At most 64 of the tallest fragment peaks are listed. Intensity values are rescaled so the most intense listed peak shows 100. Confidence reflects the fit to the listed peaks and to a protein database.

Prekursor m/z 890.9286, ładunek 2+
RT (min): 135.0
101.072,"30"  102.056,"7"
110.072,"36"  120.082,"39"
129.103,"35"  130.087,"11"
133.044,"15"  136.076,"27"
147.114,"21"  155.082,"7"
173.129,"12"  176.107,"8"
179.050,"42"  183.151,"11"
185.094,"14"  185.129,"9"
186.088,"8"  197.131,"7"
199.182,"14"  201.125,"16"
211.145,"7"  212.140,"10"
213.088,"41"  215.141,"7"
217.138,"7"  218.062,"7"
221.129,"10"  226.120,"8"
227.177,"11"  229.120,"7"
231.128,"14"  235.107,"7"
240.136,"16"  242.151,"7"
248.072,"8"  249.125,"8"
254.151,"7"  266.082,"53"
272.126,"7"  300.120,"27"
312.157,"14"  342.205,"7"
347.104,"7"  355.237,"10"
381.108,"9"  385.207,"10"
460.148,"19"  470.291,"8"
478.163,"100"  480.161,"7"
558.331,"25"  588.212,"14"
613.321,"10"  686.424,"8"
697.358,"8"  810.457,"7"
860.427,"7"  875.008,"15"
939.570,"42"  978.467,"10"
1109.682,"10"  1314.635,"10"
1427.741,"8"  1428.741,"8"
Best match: TVGQTIDYILAQPDSC[Carbamidomethyl] [0.90]
Mods: carbamidomethylation on C16 | Formula: C76H121N19O28S | Calculated mass: 1779.8349 Da | Explained intensity: 40% | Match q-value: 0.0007 | Species: Candida albicans | Measured neutral mass: 1779.843 Da | Residues whose order the peaks leave open: T1-V2, G3-Q12
Peak annotations: imm. Q (101.07) | imm. C(cam) (133.04) | imm. Y (136.08) | a2 (173.13) | y1 (179.05) | b2 (201.13) | b3-H2O (240.14) | y2-H2O (248.07) | y2 (266.08) | int(PDS) (300.12) | y3 (381.11) | y4-H2O (460.15) | y4 (478.16) | y5-H2O (588.21) | b7-H2O (697.36) | b8-H2O (860.43)

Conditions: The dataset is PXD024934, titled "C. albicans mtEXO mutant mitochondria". Taxon: Candida albicans. Conditions of this sample: material: isolated mitochondria; extract: FASP trypsin digest. Enzyme: trypsin. Run on LTQ Orbitrap Elite, fragmented with HCD.